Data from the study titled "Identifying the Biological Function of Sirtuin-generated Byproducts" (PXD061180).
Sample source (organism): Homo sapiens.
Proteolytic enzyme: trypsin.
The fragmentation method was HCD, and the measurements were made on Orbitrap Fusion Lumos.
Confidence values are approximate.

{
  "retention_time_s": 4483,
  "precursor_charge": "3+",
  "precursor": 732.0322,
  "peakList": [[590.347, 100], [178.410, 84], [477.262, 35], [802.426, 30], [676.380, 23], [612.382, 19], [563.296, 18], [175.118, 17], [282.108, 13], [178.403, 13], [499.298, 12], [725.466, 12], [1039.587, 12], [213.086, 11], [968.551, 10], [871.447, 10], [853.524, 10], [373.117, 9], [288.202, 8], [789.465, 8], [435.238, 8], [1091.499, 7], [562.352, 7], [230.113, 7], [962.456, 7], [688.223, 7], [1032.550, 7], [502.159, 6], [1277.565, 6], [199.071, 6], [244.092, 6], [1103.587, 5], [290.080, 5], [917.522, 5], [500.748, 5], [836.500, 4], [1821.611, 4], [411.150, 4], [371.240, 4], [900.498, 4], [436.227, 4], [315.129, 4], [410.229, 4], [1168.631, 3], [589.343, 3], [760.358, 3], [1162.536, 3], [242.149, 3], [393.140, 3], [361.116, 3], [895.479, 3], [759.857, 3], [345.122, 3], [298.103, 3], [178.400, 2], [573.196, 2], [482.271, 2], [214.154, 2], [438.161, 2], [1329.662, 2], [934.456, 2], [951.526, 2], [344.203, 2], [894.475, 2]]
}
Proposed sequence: [TMTpro]-GDLPDC[Carbamidomethyl]EADQLLQM[Oxidation]IR (99%)
Elemental formula: C85[13C]7H153N23[15N]2O32S2
Explained intensity: 70%
Cleavages seen: 13 of 15
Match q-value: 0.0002
Protein match: Ataxin-3 (ATXN3, P54252)
Observed mass: 2193.075 Da
Fragment assignments:
175.118 y1
213.086 internal PD
214.154 internal QL-CO
242.149 internal QL
244.092 internal DQ
288.202 y2
290.080 internal C[Carbamidomethyl]E
315.129 internal ADQ
361.116 internal C[Carbamidomethyl]EA
371.240 y3-CH4SO
373.117 internal PDC[Carbamidomethyl]
435.238 y3
477.262 b2
499.298 y4-CH4SO
502.159 internal PDC[Carbamidomethyl]E
562.352 a3
563.296 y4
573.196 internal PDC[Carbamidomethyl]EA
590.347 b3
612.382 y5-CH4SO
676.380 y5
688.223 internal PDC[Carbamidomethyl]EAD
725.466 y6-CH4SO
789.465 y6
802.426 b5
853.524 y7-CH4SO
900.498 y7-NH3
917.522 y7
934.456 a6
962.456 b6
968.551 y8-CH4SO
1032.550 y8
1039.587 y9-CH4SO
1091.499 b7
1103.587 y9
1162.536 b8
1168.631 y10-CH4SO
1277.565 b9